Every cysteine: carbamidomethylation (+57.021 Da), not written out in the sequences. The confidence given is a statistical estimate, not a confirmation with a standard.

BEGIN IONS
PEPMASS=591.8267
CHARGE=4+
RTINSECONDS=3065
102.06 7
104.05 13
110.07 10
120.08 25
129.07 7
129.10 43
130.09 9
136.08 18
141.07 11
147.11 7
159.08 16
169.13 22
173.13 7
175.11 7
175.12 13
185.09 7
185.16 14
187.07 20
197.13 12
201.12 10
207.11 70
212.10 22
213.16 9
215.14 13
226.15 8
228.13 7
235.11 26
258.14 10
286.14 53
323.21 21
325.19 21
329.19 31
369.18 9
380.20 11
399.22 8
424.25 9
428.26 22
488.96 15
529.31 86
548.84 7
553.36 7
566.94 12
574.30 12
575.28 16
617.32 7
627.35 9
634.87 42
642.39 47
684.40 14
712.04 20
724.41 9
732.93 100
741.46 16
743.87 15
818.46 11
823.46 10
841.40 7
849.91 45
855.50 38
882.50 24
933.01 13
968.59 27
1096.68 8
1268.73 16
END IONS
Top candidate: ADVLTTGAGNPVGDKLNVITVGPR
Confidence: 99%
Other possibilities: none in contention
PTMs: none
Formula: C102H174N30O34
Calculated mass: 2363.2809 Da
Error: -1.3 ppm
Matched intensity: 62%
Bond coverage: 18 of 23
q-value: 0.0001
Taxon: Homo sapiens
Peak assignments: y1 175.12 | y3 329.19 | y4 428.26 | y5 529.31 | y6 642.39 | y7 741.46 | y8 855.50 | y9 968.59 | y10 1096.68 | y10(2+) 548.84 | y12 1268.73 | y12(2+) 634.87 | y13(2+) 684.40 | y14(2+) 732.93 | y14(3+) 488.96 | y16(2+) 818.46 | y18(2+) 882.50 | y19(2+) 933.01 | b2 187.07 | b3 286.14 | b4 399.22 | y14-17(2+) 724.41 | a2 159.08 | a3 258.14 | internal GA 129.07 | internal PV-28 169.13 | internal TV-28 173.13 | internal VL-28 185.16 | internal PV 197.13 | internal TV 201.12 | internal NP 212.10 | internal VL 213.16 | internal LT 215.14 | internal LN 228.13 | internal PVGD 369.18

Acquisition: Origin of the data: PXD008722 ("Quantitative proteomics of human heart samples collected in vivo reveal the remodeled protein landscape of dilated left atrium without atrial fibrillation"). The material is from Homo sapiens. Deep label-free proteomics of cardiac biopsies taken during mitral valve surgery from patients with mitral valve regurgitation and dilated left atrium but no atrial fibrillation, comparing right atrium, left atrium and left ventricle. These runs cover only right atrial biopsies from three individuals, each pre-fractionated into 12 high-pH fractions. Recorded for this sample: material: right atrium biopsy; clinical group: mitral valve regurgitation; fraction: 4. The peptides result from digestion with trypsin. MS instrument: Q Exactive | fragmentation: HCD.